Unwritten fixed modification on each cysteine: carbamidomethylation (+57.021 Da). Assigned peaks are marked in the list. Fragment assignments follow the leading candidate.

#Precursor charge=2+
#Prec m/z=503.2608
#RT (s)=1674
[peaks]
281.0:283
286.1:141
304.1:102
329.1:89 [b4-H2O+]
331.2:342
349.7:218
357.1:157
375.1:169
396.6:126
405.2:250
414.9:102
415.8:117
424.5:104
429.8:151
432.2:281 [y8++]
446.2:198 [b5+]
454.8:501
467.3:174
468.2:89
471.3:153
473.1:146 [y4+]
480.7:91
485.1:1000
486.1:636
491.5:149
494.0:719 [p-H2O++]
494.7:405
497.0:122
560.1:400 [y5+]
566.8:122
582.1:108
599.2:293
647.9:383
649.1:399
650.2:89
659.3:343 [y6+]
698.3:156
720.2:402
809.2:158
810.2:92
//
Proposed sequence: AAGM(+15.99)VSANLR, 0.99
Theoretical neutral mass: 1004.5073 Da | Intensity explained: 22% | Backbone bonds with an ion: 4 of 9 | Taxon: Escherichia coli | Residues whose order the peaks leave open: G3-M4, A7-R10

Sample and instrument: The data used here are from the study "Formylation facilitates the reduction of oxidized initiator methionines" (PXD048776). Species: Escherichia coli. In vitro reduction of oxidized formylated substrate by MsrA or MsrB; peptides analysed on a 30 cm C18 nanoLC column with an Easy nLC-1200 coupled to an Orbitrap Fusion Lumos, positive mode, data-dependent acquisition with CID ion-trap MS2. Sample details: method: C18 nanoLC, Orbitrap Fusion Lumos, positive mode, DDA CID. Proteolysis was carried out with trypsin. Fragmentation by CID. Fragment m/z values are accurate only to about 0.5.